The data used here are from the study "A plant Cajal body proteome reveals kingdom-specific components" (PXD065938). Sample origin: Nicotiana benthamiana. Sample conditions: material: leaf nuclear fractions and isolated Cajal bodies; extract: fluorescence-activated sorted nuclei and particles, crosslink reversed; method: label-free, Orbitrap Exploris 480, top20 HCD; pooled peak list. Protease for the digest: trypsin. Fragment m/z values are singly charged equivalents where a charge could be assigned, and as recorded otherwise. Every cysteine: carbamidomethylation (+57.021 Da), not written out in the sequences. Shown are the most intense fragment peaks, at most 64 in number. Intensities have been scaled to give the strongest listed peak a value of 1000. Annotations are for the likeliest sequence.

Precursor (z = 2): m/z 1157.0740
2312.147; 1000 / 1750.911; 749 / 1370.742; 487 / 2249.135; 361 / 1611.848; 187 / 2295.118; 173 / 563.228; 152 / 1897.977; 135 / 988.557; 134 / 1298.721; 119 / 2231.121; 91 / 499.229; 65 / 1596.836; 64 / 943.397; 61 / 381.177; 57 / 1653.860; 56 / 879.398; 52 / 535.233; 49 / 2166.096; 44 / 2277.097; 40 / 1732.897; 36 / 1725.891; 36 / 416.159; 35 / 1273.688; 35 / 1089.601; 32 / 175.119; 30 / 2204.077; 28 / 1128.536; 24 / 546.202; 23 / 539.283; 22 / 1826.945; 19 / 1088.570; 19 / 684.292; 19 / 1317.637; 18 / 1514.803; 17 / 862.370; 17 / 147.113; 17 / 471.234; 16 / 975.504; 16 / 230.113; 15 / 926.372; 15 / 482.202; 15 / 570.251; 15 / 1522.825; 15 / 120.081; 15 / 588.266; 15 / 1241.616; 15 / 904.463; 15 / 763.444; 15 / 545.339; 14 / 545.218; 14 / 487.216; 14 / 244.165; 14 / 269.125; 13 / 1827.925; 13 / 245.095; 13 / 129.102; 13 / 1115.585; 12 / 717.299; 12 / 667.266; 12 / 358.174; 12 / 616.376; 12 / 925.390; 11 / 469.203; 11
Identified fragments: 175.119 y1 | 545.339 y5 | 616.376 y6 | 763.444 y7 | 988.557 y10 | 1089.601 y11 | 1273.688 y13 | 1370.742 y14 | 1596.836 y16 | 1653.860 y17 | 1750.911 y18 | 1897.977 y19 | 2166.096 y22 | 245.095 b2 | 416.159 b4 | 563.228 b5 | 717.299 b7 | 943.397 b9 | 1732.897 y18-H2O | 499.229 b5-CH4SO | 545.218 b5-H2O | 546.202 b5-NH3 | 879.398 b9-CH4SO | 925.390 b9-H2O | 926.372 b9-NH3 | 535.233 a5 | 269.125 internal PGN | 381.177 internal PGPE | 120.081 imm(F)
Putative peptide: M[Oxidation]PGNFPGPEPPSTPGAFASGLLR (high)
Chemical formula: C104H157N27O31S | Share of listed intensity explained: 50% | Observed mass: 2312.133 Da | Stretches of unproven order: G3-N4, P8-E9, P11-S12, P14-A16, S19-L22